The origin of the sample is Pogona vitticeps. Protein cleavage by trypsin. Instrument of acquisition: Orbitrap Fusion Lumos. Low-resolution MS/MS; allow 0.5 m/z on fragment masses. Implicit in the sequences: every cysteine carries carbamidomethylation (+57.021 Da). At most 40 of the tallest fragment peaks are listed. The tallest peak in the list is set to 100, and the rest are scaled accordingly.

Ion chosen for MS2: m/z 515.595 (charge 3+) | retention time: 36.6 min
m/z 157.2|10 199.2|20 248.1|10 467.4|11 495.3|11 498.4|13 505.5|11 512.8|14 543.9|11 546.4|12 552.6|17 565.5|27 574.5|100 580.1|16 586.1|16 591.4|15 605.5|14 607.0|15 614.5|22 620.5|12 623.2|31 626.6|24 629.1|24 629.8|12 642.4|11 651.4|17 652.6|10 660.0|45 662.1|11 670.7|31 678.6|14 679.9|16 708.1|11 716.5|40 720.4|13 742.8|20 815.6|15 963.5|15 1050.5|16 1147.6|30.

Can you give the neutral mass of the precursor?
Neutral mass: 1543.763 Da; formula: (m/z − 1.00728) × 3.

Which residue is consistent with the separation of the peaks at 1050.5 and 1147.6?
The match is proline (P): gap 97.1, residue mass 97.1.

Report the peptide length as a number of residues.
Peptide length = 14 residues.

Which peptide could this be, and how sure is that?
ILGNPSNEEMNAKK, 99%

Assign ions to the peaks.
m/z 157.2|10[?] 199.2|20[a2] 248.1|10[?] 467.4|11[a5] 495.3|11[b5] 498.4|13[?] 505.5|11[?] 512.8|14[?] 543.9|11[?] 546.4|12[?] 552.6|17[?] 565.5|27[y10-H2O++ or b6-NH3] 574.5|100[y10++] 580.1|16[?] 586.1|16[?] 591.4|15[y5] 605.5|14[?] 607.0|15[?] 614.5|22[?] 620.5|12[?] 623.2|31[?] 626.6|24[?] 629.1|24[?] 629.8|12[?] 642.4|11[?] 651.4|17[?] 652.6|10[?] 660.0|45[y12++] 662.1|11[?] 670.7|31[?] 678.6|14[?] 679.9|16[?] 708.1|11[?] 716.5|40[y13++] 720.4|13[y6] 742.8|20[?] 815.6|15[?] 963.5|15[y8] 1050.5|16[y9] 1147.6|30[y10].

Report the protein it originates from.
Calglandulin (MYL1, A0A6J0SRC1), residues 89 to 102.

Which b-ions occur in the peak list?
b5.